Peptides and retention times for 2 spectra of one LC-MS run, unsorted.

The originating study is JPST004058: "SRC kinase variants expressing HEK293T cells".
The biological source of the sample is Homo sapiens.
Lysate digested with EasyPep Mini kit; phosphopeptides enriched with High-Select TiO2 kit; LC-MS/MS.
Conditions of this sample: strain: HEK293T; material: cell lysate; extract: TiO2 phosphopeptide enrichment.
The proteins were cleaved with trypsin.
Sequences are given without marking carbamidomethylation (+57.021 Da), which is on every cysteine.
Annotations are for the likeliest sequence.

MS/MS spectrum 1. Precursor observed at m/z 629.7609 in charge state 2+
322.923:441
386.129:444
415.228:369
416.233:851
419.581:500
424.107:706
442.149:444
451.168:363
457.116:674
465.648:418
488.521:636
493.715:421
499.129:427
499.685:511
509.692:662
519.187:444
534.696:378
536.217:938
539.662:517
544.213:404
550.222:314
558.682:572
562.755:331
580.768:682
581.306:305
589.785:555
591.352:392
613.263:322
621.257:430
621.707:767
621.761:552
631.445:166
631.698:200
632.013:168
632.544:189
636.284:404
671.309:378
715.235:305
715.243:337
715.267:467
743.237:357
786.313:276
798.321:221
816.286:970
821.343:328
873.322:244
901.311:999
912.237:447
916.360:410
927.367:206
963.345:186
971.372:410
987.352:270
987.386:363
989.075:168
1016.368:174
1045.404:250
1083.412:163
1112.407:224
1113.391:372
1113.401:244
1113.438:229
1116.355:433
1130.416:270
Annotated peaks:
415.228  y4
916.360  y7
1045.404  y8
715.243  b5
901.311  b7
499.685  b8++
1112.407  b9
442.149  b7-H2O++
580.768  prec-H3PO4++
621.257  prec-NH3++
621.761  prec-NH3++ iso1
1113.401  b9 iso1
Possible sequences:
#1 GREEY[Phospho]EGPNK (prob. 0.99)
tR = 6.5 min

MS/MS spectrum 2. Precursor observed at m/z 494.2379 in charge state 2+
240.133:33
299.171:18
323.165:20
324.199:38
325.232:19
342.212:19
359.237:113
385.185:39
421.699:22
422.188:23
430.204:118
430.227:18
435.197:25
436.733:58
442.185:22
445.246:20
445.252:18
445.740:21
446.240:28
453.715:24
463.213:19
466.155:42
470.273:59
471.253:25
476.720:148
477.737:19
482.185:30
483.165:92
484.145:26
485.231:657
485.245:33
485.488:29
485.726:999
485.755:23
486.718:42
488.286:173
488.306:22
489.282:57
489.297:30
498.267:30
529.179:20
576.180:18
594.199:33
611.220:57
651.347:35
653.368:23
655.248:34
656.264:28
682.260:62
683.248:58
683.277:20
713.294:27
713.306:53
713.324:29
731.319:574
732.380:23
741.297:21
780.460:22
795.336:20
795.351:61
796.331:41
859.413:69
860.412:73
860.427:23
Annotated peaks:
359.237  y3
488.286  y4
731.319  y5
859.413  y6
430.204  y6++
342.212  y3-NH3
470.273  y4-H2O
471.253  y4-NH3
713.306  y5-H2O
421.699  y6-NH3++
240.133  b2-NH3
482.185  b3-H2O
483.165  b3-NH3
611.220  b4-H2O
682.260  b5-H2O
683.248  b5-NH3
795.351  b6-H2O
796.331  b6-NH3
445.246  prec-H3PO4++
485.231  prec-H2O++
485.726  prec-NH3++
860.412  y6 iso1
Possible sequences:
#1 QKY[Phospho]EALR (prob. 0.99)
tR = 11.6 min